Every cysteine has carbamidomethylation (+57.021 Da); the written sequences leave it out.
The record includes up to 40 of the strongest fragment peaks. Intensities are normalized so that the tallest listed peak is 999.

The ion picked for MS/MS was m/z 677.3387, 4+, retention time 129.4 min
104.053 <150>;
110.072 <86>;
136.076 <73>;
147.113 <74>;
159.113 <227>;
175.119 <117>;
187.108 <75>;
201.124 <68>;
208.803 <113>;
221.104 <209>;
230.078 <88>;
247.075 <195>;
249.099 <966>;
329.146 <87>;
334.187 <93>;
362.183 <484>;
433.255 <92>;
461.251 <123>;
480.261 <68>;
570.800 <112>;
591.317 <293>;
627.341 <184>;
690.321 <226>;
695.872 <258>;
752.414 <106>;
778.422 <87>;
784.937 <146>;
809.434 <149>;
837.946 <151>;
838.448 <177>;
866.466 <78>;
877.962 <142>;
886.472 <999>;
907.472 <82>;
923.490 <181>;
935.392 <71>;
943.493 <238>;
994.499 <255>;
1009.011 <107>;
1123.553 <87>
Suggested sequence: (pyro)-QHIVNDMNPGNLHLFINAYNSRR (confidence 0.99)
Modifications: cyclisation to pyroglutamate on the N-terminus | Theoretical neutral mass: 2705.3245 Da | Precursor error: +0.4 ppm | Explained intensity: 80% | Bond coverage: 13 of 22 | From protein: Protein NDRG1 (NDRG1, Q92597) | Location: 213-235 | Protein's organism: Homo sapiens | Order taken from the database: Q1-H2, N5-D6, F15-R22
Fragment assignments: 104.053 (immonium M); 110.072 (immonium H); 136.076 (immonium Y); 175.119 (y1); 221.104 (a2); 230.078 (int. ND); 247.075 (int. DM); 249.099 (b2); 329.146 (int. VND); 334.187 (a3); 362.183 (b3); 433.255 (a4); 461.251 (b4); 570.800 (y9²⁺); 591.317 (y15³⁺); 627.341 (y10²⁺); 690.321 (b6); 695.872 (y11²⁺); 752.414 (y12²⁺); 809.434 (y13²⁺); 837.946 (y14²⁺); 838.448 (y14²⁺ M+1); 877.962 (y15-NH3²⁺); 886.472 (y15²⁺); 943.493 (y16²⁺); 1009.011 (y17²⁺); 1123.553 (y19²⁺)

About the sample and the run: The analysed material came from Homo sapiens. Sample conditions: material: stimulated saliva; extract: LysC and trypsin digest; method: nano-LC C18 reversed phase, Q Exactive HF, top12 DDA HCD. Digested with trypsin. Precursors were fragmented using HCD.